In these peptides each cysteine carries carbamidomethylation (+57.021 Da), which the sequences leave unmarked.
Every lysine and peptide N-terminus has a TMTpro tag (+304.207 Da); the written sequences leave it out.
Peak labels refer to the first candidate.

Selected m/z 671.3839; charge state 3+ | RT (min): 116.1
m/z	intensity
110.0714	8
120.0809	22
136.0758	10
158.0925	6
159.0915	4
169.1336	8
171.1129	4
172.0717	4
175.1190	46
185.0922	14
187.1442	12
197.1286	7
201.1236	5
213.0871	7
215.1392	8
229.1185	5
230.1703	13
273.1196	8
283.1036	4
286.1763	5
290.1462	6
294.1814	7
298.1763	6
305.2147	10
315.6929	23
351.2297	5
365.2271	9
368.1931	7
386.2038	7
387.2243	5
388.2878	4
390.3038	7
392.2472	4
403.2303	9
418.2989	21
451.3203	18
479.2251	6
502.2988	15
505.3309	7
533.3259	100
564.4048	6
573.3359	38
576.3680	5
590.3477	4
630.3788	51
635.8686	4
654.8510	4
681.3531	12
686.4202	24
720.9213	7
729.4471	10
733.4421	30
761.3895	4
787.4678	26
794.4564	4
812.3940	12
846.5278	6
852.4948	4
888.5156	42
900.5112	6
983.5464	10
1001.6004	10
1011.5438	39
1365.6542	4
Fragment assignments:
y1-17	158.0925
int(PV-28)	169.1336
int(AV)	171.1129
int(NG)	172.0717
y1	175.1190
int(DP-28)	185.0922
int(IT-28)	187.1442
int(PV)	197.1286
int(LD-28)	201.1236
int(DP)	213.0871
int(IT)	215.1392
int(LD)	229.1185
y2-17	273.1196
int(NGQ(-17.03))	283.1036
int(TIA)	286.1763
y2	290.1462
cleaved tag	305.2147
int(PVNG)	368.1931
y3-17	386.2038
int(TTIA)	387.2243
a1	390.3038
y3	403.2303
b1	418.2989
int(PVNGQ(-17.03))	479.2251
y4	502.2988
a2	505.3309
b2	533.3259
y5	573.3359
b3	630.3788
y6	686.4202
b4	729.4471
y7	787.4678
y8	888.5156
b6	900.5112
a7	983.5464
y9	1001.6004
b7	1011.5438
Assignment: IDPVNGQ(-17.03)ITTIAVLDR (85%) / IDPVN(-17.03)GQITTIAVLDR (5%)
Mods: ammonia loss on Q7; Molecular formula: C83[13C]7H151N21[15N]2O28; Calculated monoisotopic mass: 2011.1274 Da; Error: +1.2 ppm; Share of listed intensity explained: 71%; Cleavages seen: 14 of 15; Protein match: Cadherin-2 (CDH2, P19022); Location: 546-561; Neutral mass: 2011.130 Da

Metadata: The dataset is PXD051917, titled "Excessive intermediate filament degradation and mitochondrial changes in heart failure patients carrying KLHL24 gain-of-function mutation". Sample species: Homo sapiens. For digestion, trypsin was used. Instrument = Orbitrap Exploris 480; fragmentation = HCD.